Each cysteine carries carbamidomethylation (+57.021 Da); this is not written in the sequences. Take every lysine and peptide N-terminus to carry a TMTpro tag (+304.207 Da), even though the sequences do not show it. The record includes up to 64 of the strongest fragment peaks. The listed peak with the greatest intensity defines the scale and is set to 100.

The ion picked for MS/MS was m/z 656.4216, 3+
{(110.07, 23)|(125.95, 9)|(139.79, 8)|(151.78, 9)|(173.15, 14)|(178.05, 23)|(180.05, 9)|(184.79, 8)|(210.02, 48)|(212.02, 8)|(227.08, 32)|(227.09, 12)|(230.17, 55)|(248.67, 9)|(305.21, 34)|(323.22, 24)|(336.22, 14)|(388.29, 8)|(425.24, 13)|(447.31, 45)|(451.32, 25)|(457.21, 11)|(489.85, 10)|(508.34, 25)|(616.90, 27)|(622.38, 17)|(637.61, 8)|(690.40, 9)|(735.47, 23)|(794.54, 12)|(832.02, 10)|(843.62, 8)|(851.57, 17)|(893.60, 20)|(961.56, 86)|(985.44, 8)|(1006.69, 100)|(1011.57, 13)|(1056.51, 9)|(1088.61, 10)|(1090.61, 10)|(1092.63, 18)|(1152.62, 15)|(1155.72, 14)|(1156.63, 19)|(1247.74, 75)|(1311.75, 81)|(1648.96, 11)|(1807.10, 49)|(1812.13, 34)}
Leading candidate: GKVIPELNGK
Match confidence: 99%
Mods: only the fixed ones | Chemical formula: C71[13C]21H158N16[15N]6O23 | Matched intensity: 35% | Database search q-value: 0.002 | Neutral mass: 1966.243 Da | Cleavage: one end was not made by the enzyme
Peak assignments:
{(110.07, 23) (n/a)|(125.95, 9) (n/a)|(139.79, 8) (n/a)|(151.78, 9) (n/a)|(173.15, 14) (n/a)|(178.05, 23) (n/a)|(180.05, 9) (n/a)|(184.79, 8) (n/a)|(210.02, 48) (n/a)|(212.02, 8) (n/a)|(227.08, 32) (n/a)|(227.09, 12) (n/a)|(230.17, 55) (n/a)|(248.67, 9) (n/a)|(305.21, 34) (cleaved tag)|(323.22, 24) (n/a)|(336.22, 14) (n/a)|(388.29, 8) (n/a)|(425.24, 13) (n/a)|(447.31, 45) (b(3)++)|(451.32, 25) (y(1)+)|(457.21, 11) (n/a)|(489.85, 10) (n/a)|(508.34, 25) (y(2)+)|(616.90, 27) (b(6)++)|(622.38, 17) (y(3)+)|(637.61, 8) (n/a)|(690.40, 9) (n/a)|(735.47, 23) (y(4)+)|(794.54, 12) (b(2)+)|(832.02, 10) (n/a)|(843.62, 8) (n/a)|(851.57, 17) (n/a)|(893.60, 20) (b(3)+)|(961.56, 86) (y(6)+)|(985.44, 8) (n/a)|(1006.69, 100) (b(4)+)|(1011.57, 13) (n/a)|(1056.51, 9) (n/a)|(1088.61, 10) (n/a)|(1090.61, 10) (n/a)|(1092.63, 18) (n/a)|(1152.62, 15) (n/a)|(1155.72, 14) (n/a)|(1156.63, 19) (n/a)|(1247.74, 75) (n/a)|(1311.75, 81) (n/a)|(1648.96, 11) (n/a)|(1807.10, 49) (n/a)|(1812.13, 34) (n/a)}

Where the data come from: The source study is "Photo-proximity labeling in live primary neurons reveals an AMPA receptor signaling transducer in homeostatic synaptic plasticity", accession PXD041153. organism=Rattus norvegicus. Conditions of this sample: material: primary neurons. Protease: trypsin. The measurements were made on Orbitrap Exploris 480. Processing: isotope clusters collapsed and converted to charge 1; other peaks left as measured.